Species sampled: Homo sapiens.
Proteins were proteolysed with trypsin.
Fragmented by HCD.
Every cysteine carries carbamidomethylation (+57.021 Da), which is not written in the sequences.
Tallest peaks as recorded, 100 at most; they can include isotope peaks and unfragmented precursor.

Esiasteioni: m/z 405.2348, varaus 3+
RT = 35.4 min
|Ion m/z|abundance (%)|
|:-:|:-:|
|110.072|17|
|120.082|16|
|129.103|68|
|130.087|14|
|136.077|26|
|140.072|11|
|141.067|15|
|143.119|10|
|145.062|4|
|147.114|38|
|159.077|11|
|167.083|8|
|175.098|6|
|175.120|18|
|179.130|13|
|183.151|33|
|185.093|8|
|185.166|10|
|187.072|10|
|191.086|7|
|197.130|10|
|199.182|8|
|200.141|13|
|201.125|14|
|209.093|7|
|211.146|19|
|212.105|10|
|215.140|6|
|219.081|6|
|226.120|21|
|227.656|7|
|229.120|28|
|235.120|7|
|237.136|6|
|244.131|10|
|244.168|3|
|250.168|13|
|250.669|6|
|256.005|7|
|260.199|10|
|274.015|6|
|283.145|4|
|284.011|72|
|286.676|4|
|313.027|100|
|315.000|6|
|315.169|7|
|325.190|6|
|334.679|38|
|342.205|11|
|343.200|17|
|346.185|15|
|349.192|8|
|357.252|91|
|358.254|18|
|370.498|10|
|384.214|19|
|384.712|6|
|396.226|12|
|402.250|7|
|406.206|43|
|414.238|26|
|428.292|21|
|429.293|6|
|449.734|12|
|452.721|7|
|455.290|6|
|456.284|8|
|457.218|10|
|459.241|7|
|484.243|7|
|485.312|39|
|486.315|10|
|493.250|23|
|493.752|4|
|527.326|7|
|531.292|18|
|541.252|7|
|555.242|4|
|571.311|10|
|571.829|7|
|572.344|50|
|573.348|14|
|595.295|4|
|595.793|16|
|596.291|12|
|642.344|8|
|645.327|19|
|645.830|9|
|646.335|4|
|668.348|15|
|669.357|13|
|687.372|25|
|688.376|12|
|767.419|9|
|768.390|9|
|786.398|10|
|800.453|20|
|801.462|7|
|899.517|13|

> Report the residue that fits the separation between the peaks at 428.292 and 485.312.
The gap amounts to 57.020; the matching residue is glycine (G) at residue mass 57.021.

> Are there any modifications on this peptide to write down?
Yes, it carries deamidation on Q2.

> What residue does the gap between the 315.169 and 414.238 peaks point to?
The interval measures 99.069 and matches valine (V), residue mass 99.068.

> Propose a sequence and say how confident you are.
GQ(+0.98)KVLDSGAPIK
Chance of being right: 0.99

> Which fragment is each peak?
- y1, 147.114
- y2, 260.199
- y3, 357.252
- y3^2+, 179.130
- y4, 428.292
- y5, 485.312
- y6, 572.344
- y6^2+, 286.676
- y7, 687.372
- y8, 800.453
- y9, 899.517
- b2, 187.072
- b3, 315.169
- b4, 414.238
- b5, 527.326
- b6, 642.344
- b8, 786.398
- y1-18, 129.103
- y1-17, 130.087
- b4-18, 396.226
- b8-18, 768.390
- a2, 159.077
- GAP internal, 226.120
- KVLD internal, 456.284
- y3 isotope, 358.254
- y4 isotope, 429.293
- y5 isotope, 486.315
- y6 isotope, 573.348
- y7 isotope, 688.376
- y8 isotope, 801.462